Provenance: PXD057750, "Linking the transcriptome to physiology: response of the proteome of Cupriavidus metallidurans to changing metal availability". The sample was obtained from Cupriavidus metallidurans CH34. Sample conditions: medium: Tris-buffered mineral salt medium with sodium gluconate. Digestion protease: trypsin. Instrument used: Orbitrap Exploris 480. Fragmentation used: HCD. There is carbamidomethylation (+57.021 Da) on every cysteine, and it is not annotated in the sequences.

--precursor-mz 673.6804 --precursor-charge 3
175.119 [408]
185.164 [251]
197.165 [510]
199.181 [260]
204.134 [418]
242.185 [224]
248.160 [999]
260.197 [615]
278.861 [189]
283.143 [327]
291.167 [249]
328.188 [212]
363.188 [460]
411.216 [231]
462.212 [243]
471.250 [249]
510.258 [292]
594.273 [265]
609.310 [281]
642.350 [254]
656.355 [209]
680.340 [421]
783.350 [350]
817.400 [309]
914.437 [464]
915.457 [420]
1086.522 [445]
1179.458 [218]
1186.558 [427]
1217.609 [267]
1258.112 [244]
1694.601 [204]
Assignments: 914.437 (y10); 1186.558 (y14); 680.340 (y8); 204.134 (y2); 783.350 (y17²⁺); 817.400 (y9); 291.167 (y3); 242.185 (b2); 328.188 (internal-IVD)
First choice: KIIVDTYGGASPHGGGAFSGK
Probability: 90%
Other contenders: none in contention
Theoretical neutral mass: 2018.0221 Da; Explained intensity: 28%; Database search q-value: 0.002; Source protein: S-adenosylmethionine synthase (metK, Q1LS34); Location: 248-268; Residues whose order the peaks leave open: K1-I2, I3-V4, D5-Y7, G8-S11, G14-F18, G20-K21